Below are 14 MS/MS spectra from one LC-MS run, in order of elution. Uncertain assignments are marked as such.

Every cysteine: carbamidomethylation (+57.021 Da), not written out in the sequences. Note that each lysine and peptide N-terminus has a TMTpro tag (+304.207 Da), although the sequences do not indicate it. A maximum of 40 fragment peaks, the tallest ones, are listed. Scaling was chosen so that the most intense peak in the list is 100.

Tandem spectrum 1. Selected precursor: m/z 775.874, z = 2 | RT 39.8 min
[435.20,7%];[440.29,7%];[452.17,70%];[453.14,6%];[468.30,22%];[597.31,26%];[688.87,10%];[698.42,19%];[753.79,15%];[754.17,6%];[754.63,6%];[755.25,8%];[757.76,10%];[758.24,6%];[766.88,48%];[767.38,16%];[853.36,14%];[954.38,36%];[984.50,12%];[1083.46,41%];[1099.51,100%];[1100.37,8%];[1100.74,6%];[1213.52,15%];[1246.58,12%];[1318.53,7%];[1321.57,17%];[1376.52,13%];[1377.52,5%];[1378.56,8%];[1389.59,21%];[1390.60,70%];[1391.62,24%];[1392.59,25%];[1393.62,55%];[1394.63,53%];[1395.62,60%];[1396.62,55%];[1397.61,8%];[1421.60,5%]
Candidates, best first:
1. YETGTQDNYR	confident
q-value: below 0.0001; Order taken from the database: T5-Q6
Fragment annotation: 435.20 -> y3-NH3, 440.29 -> a1, 452.17 -> y3, 453.14 -> y3 M+1, 468.30 -> b1, 597.31 -> b2, 698.42 -> b3, 755.25 -> b4, 766.88 -> precursor-H2O²⁺, 853.36 -> y7, 954.38 -> y8, 984.50 -> b6, 1083.46 -> y9, 1099.51 -> b7, 1100.37 -> b7 M+1, 1213.52 -> b8, 1376.52 -> b9, 1377.52 -> b9 M+1

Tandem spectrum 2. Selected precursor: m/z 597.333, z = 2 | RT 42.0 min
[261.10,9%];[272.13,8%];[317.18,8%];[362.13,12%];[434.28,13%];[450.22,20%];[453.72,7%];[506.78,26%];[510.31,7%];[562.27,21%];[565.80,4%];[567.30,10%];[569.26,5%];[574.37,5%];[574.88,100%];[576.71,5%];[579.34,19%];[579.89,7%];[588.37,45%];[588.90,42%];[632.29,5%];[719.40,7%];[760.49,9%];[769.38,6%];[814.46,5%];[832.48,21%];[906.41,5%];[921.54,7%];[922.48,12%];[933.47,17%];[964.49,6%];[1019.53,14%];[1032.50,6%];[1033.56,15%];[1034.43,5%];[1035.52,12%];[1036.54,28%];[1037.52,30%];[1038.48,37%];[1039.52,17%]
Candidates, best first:
1. GLWVDSGR	likely
Fragment annotation: 362.13 -> b1, 434.28 -> y4, 588.37 -> precursor-H2O²⁺, 719.40 -> y6, 760.49 -> b4, 814.46 -> y7-H2O, 832.48 -> y7, 1019.53 -> b7

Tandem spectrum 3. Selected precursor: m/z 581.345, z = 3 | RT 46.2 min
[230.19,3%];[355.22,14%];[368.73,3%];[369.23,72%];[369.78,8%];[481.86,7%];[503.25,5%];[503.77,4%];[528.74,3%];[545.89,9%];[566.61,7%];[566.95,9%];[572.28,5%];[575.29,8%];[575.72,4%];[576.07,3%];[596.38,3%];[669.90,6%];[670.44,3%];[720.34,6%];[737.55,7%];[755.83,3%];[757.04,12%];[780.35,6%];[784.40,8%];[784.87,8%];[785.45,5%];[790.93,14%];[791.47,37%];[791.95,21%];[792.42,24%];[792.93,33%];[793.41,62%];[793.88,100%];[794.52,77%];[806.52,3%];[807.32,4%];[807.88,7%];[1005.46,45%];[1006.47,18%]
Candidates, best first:
1. KPQGATFTQR	confident
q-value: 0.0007; Order taken from the database: P2-Q3, G4-A5
Fragment annotation: 369.23 -> b1²⁺, 481.86 -> b3²⁺, 503.25 -> y9²⁺, 545.89 -> b5²⁺, 596.38 -> b6²⁺, 669.90 -> b7²⁺, 720.34 -> b8²⁺, 737.55 -> b1, 780.35 -> y7, 784.87 -> b9²⁺, 806.52 -> a2, 1005.46 -> y9, 1006.47 -> y9 M+1

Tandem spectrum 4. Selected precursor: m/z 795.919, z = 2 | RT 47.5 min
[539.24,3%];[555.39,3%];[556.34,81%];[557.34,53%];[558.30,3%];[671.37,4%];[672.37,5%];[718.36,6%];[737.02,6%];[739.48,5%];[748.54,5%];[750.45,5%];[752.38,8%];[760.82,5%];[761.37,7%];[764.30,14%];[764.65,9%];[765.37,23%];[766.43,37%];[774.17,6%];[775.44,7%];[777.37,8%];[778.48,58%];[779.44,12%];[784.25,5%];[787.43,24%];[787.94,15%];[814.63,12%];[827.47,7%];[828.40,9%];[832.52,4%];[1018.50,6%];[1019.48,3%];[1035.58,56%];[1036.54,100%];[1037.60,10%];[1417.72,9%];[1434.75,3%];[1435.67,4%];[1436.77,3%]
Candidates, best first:
1. SWADRDPAAAAR	probable
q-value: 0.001; Order taken from the database: S1-D4, P7-R12
Fragment annotation: 539.24 -> y6-NH3, 556.34 -> y6, 671.37 -> y7, 764.30 -> b4, 827.47 -> y8, 1018.50 -> b6-NH3, 1019.48 -> b6-NH3 M+1, 1035.58 -> b6

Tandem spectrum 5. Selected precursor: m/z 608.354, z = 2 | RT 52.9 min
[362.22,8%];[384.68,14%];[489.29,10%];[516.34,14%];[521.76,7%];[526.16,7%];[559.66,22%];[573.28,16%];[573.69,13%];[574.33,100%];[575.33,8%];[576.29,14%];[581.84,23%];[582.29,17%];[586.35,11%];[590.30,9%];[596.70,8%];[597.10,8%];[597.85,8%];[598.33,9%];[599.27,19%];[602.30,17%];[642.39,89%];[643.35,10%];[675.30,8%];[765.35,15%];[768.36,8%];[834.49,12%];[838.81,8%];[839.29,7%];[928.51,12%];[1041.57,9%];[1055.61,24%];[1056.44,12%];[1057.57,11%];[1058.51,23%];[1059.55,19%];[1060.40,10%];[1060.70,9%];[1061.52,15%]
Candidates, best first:
1. GPDTPGVLR	confident
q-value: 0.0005; Order taken from the database: P2-D3, P5-V7
Fragment annotation: 362.22 -> b1, 574.33 -> b3, 575.33 -> b3 M+1, 599.27 -> precursor-H2O²⁺, 642.39 -> y6, 643.35 -> y6 M+1, 675.30 -> b4, 928.51 -> b7, 1041.57 -> b8

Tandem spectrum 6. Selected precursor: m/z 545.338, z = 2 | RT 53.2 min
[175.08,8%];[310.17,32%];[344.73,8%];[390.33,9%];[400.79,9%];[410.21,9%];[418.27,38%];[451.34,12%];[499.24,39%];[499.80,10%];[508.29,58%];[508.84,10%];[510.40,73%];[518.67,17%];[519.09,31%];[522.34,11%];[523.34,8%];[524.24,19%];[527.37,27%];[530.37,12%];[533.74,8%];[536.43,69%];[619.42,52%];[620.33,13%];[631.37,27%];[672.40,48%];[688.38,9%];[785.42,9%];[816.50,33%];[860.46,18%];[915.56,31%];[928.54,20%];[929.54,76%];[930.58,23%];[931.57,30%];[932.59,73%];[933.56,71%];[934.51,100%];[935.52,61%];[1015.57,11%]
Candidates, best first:
1. LGGVGQVR	confident
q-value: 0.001; Order taken from the database: G2-V4
Fragment annotation: 175.08 -> y1, 390.33 -> a1, 418.27 -> b1, 536.43 -> precursor-H2O²⁺, 631.37 -> b4, 672.40 -> y7, 688.38 -> b5, 816.50 -> b6, 915.56 -> b7

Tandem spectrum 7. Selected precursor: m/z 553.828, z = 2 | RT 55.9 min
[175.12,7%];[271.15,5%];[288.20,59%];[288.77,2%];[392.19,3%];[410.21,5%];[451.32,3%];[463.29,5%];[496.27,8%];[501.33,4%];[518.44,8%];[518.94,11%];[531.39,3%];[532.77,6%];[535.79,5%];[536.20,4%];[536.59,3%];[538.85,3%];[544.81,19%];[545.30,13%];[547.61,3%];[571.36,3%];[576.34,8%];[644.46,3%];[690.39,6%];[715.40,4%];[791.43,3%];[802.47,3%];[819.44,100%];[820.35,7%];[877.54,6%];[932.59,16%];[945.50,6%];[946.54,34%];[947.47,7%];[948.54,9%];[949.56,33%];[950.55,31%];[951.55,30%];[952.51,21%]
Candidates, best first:
1. SALNELR	confident
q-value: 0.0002; Order taken from the database: none
Fragment annotation: 175.12 -> y1, 271.15 -> y2-NH3, 288.20 -> y2, 392.19 -> b1, 463.29 -> b2, 531.39 -> y4, 544.81 -> precursor-H2O²⁺, 576.34 -> b3, 644.46 -> y5, 690.39 -> b4, 715.40 -> y6, 791.43 -> a5, 802.47 -> b5-NH3, 819.44 -> b5, 820.35 -> b5 M+1, 932.59 -> b6

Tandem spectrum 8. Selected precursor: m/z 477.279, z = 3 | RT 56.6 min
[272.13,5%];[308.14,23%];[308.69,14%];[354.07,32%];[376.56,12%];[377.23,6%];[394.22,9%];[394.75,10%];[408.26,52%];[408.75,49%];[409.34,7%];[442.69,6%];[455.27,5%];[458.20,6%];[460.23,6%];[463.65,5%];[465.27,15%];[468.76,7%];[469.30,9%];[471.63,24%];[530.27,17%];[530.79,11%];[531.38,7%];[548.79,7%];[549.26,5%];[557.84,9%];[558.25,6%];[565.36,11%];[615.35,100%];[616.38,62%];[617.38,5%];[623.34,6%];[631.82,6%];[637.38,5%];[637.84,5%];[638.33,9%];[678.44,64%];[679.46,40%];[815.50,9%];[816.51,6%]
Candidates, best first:
1. IFLHPSQQR	probable
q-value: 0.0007; Order taken from the database: I1-F2, P5-R9
Fragment annotation: 308.14 -> y5²⁺, 376.56 -> y6²⁺, 408.26 -> b4²⁺, 471.63 -> precursor-H2O³⁺, 565.36 -> b2, 615.35 -> y5, 678.44 -> b3, 815.50 -> b4

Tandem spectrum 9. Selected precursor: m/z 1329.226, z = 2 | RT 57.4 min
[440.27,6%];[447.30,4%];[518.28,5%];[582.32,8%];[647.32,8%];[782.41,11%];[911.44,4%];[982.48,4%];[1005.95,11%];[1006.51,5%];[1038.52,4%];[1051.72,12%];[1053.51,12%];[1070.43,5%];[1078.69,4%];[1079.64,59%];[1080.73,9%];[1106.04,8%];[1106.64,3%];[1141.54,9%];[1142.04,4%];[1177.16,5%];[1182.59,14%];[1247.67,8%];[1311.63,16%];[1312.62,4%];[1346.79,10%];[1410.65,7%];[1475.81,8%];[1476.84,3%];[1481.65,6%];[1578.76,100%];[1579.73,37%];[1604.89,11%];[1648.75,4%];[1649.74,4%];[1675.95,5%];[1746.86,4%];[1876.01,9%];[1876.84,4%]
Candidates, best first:
1. AAAEKPAVEEAAEAEAAPAPR	confident
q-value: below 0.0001; Order taken from the database: A14-E15, P18-R21
Fragment annotation: 440.27 -> y4, 447.30 -> b2, 518.28 -> b3, 582.32 -> y6, 647.32 -> b4, 782.41 -> y8, 911.44 -> y9, 982.48 -> y10, 1005.95 -> y17²⁺, 1038.52 -> b15²⁺, 1051.72 -> a5, 1053.51 -> y11, 1070.43 -> y18²⁺, 1079.64 -> b5, 1080.73 -> b5 M+1, 1106.04 -> y19²⁺, 1141.54 -> y20²⁺, 1182.59 -> y12, 1247.67 -> b7, 1311.63 -> y13, 1312.62 -> y13 M+1, 1346.79 -> b8, 1410.65 -> y14, 1475.81 -> b9, 1476.84 -> b9 M+1, 1481.65 -> y15, 1578.76 -> y16, 1579.73 -> y16 M+1, 1604.89 -> b10, 1675.95 -> b11, 1746.86 -> b12, 1876.01 -> b13, 1876.84 -> b13 M+1

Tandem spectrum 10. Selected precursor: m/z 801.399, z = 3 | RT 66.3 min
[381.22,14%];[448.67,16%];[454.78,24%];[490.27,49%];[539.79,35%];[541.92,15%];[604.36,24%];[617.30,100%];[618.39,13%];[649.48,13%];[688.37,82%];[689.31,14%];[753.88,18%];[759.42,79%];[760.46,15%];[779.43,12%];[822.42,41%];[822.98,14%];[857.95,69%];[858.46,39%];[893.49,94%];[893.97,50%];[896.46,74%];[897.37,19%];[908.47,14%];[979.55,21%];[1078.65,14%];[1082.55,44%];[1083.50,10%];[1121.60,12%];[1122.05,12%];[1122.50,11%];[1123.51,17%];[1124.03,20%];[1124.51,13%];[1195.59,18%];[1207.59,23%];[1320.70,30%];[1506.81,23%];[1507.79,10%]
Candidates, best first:
1. SGATSAEAVELWHAAPGCQR	confident
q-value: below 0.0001; Order taken from the database: S1-A6, P16-R20
Fragment annotation: 448.67 -> y8²⁺, 454.78 -> b7²⁺, 490.27 -> b8²⁺, 539.79 -> b9²⁺, 541.92 -> y9²⁺ or y14³⁺, 604.36 -> b10²⁺, 617.30 -> y5, 618.39 -> y5 M+1, 688.37 -> y6, 689.31 -> y6 M+1, 753.88 -> b12²⁺, 759.42 -> y7, 760.46 -> y7 M+1, 779.43 -> b6, 822.42 -> b13²⁺, 857.95 -> b14²⁺, 893.49 -> b15²⁺, 896.46 -> y8, 897.37 -> y8 M+1, 908.47 -> b7, 979.55 -> b8, 1078.65 -> b9, 1082.55 -> y9, 1083.50 -> y9 M+1, 1195.59 -> y10, 1207.59 -> b10, 1320.70 -> b11, 1506.81 -> b12, 1507.79 -> b12 M+1

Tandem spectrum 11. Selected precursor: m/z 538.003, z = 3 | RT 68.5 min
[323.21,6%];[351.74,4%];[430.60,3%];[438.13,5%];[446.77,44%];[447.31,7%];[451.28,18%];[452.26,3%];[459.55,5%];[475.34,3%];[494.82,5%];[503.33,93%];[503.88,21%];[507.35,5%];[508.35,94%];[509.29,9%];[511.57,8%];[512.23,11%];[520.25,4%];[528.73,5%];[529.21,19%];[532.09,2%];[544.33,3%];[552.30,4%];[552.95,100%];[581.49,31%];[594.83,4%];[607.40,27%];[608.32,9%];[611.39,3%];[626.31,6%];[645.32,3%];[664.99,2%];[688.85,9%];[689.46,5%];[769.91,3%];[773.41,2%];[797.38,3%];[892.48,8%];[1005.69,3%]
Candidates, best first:
1. STLTNALVGK	confident
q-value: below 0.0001; Order taken from the database: S1-A6
Fragment annotation: 446.77 -> b6²⁺, 451.28 -> y1, 452.26 -> y1 M+1, 475.34 -> b2-H2O, 503.33 -> b7²⁺, 508.35 -> y2, 509.29 -> y2 M+1, 552.95 -> b8²⁺, 581.49 -> b9²⁺, 607.40 -> y3, 608.32 -> y3 M+1, 689.46 -> b4-H2O, 892.48 -> b6, 1005.69 -> b7

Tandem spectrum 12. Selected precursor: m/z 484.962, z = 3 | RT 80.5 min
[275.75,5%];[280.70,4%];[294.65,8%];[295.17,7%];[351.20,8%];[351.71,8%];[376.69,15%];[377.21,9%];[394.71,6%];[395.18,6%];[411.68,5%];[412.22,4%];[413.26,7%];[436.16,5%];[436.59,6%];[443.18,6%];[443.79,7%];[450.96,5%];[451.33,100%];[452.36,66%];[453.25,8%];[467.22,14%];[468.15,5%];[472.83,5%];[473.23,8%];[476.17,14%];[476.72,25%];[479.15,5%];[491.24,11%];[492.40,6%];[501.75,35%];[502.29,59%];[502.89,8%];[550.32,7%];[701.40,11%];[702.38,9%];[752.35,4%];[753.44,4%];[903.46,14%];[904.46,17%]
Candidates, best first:
1. WPLSDVK	confident
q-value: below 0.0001; Order taken from the database: none
Fragment annotation: 275.75 -> y2²⁺, 294.65 -> b2²⁺, 351.20 -> b3²⁺, 376.69 -> y4²⁺, 394.71 -> b4²⁺, 443.18 -> b5-H2O²⁺, 451.33 -> y1, 472.83 -> y6-H2O²⁺, 491.24 -> b1, 501.75 -> b6²⁺, 550.32 -> y2, 701.40 -> b3, 752.35 -> y4, 903.46 -> b5

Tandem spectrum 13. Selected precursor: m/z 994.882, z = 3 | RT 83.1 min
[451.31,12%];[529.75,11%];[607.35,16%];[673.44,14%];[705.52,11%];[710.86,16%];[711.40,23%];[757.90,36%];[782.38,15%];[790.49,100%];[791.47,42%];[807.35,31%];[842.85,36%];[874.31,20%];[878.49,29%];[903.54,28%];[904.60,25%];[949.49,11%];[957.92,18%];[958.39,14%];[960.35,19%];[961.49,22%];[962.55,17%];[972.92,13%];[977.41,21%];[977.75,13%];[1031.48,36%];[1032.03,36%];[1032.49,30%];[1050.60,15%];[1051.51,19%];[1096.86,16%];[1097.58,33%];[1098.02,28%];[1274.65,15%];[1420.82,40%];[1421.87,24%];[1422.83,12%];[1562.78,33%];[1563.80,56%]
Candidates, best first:
1. TSLVNAAGGSSLAEPATTFLPNQK	probable
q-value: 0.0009; Order taken from the database: T1-V4, N5-A7, G8-E14, P15-T18, P21-Q23
Fragment annotation: 451.31 -> y1, 705.52 -> b4, 711.40 -> y10²⁺, 782.38 -> b14²⁺, 790.49 -> y4, 791.47 -> y4 M+1, 903.54 -> y5, 957.92 -> b18-H2O²⁺, 961.49 -> b7, 962.55 -> b7 M+1, 1031.48 -> b19-H2O²⁺, 1050.60 -> y6, 1097.58 -> b20²⁺, 1420.82 -> y10, 1421.87 -> y10 M+1, 1562.78 -> b14

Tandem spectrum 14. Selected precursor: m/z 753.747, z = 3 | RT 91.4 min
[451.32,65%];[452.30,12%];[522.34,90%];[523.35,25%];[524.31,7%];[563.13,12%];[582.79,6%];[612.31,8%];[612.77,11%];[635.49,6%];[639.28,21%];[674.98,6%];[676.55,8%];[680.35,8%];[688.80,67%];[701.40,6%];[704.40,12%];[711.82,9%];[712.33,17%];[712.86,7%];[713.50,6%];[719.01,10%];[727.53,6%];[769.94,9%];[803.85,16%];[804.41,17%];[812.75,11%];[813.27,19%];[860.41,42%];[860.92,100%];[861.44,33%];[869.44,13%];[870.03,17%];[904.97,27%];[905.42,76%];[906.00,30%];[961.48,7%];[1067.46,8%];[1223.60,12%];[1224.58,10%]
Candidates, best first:
1. DNWLQYVQADSLAK	probable
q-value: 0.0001; Order taken from the database: D1-Q5, Y6-V7, D10-S11
Fragment annotation: 451.32 -> y1, 452.30 -> y1 M+1, 522.34 -> y2, 523.35 -> y2 M+1, 612.77 -> b7²⁺, 635.49 -> y3, 676.55 -> b8²⁺, 704.40 -> y4-H2O, 712.33 -> b9²⁺, 803.85 -> b11-H2O²⁺, 813.27 -> b11²⁺, 860.41 -> b12-H2O²⁺, 869.44 -> b12²⁺, 905.42 -> b13²⁺, 961.48 -> b5, 1223.60 -> b7, 1224.58 -> b7 M+1

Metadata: The sample analysed here came from Streptomyces formicae. enzyme=trypsin. MS2 spectra: CID, acquired on Orbitrap Eclipse. MS2 resolution: low (0.5 m/z tolerance).